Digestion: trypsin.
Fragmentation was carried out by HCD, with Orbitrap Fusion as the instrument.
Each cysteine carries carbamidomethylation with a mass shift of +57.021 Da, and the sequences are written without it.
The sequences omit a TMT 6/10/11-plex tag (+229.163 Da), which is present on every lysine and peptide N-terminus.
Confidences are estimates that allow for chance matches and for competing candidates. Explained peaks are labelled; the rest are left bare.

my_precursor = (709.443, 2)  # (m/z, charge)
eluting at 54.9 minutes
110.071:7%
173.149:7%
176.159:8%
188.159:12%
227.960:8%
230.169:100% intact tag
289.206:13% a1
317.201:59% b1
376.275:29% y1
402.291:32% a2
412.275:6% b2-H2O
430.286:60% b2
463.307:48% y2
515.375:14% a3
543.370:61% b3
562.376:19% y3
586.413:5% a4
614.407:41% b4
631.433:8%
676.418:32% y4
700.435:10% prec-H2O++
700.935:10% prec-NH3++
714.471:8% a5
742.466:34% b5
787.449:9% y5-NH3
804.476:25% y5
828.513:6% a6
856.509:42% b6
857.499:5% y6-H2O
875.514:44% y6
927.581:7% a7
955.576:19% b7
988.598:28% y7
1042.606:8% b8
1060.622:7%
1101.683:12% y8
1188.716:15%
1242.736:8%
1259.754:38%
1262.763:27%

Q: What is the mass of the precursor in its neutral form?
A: 1416.871 Da, from (m/z − 1.00728) × 2.

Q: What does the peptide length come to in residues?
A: 9 residues.

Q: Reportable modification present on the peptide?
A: No, there is none to report.

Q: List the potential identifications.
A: SILAQNVSK
Assignment confidence: near certain
Alternative assignments: none found

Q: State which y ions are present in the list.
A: y1, y2, y3, y4, y5, y6, y7 and y8.

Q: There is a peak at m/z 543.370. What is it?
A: You are looking at b3 at m/z 543.370, which corresponds to the first 3 residues (SIL), charge 1+.

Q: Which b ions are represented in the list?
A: b1, b2, b3, b4, b5, b6, b7 and b8.